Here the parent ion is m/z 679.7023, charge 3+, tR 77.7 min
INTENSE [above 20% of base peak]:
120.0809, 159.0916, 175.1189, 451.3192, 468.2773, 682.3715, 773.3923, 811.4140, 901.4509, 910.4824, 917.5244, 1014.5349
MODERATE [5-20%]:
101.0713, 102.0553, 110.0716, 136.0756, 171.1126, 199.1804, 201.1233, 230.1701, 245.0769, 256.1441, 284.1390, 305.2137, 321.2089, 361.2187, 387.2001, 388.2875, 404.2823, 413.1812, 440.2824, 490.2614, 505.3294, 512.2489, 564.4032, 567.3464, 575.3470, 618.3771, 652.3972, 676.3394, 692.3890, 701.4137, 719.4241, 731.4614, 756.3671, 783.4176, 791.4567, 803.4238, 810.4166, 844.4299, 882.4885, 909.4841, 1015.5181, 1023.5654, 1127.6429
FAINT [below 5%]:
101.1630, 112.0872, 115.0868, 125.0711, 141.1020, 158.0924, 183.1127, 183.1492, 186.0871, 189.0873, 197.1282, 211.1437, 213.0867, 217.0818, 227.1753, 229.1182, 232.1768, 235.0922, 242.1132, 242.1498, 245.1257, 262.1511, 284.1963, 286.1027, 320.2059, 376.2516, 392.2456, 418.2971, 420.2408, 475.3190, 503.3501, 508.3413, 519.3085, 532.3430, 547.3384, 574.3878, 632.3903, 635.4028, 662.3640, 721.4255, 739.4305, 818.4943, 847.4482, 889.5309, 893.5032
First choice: [TMTpro]-YVDEVIIGAPWEVSR - 99%
Chemical formula: C88[13C]7H146N20[15N]2O27; Mass error: -2.6 ppm; Matched intensity: 61%; Bond coverage: 14 of 14; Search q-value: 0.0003; Protein: Ethanolamine-phosphate cytidylyltransferase (PECT1, Q9ZVI9); Residues: 319-333; Precursor neutral mass: 2036.085 Da; Order taken from the database: none
Fragment matches:
102.06 → imm. E
112.09 → imm. R-NH3
136.08 → imm. Y
158.09 → y1-NH3+
159.09 → imm. W
171.11 → int. IG
175.12 → y1+
199.18 → int. II-CO
201.12 → int. EV-CO
217.08 → int. DE-CO
227.18 → int. II
229.12 → int. EV
242.15 → int. IGA
245.08 → int. DE
245.13 → y2-NH3+
256.14 → int. PW-CO
262.15 → y2+
284.14 → int. PW
284.20 → int. IIG
305.21 → whole tag
361.22 → y3+
387.20 → y6++
413.18 → int. PWE
440.28 → a1+
468.28 → b1+
490.26 → y4+
512.25 → int. PWEV
567.35 → b2+
676.34 → y5+
682.37 → b3+
756.37 → y6-NH3+
773.39 → y6+
783.42 → a4+
811.41 → b4+
844.43 → y7+
882.49 → a5+
901.45 → y8+
910.48 → b5+
1014.53 → y9+
1023.57 → b6+

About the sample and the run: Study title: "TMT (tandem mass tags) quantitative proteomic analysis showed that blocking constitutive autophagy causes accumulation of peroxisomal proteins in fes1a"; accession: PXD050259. The material is from Arabidopsis thaliana. Conditions of this sample: material: seedlings; medium: MS solid medium. Protease used: trypsin. Mass spectrometer Q Exactive HF, fragmentation HCD.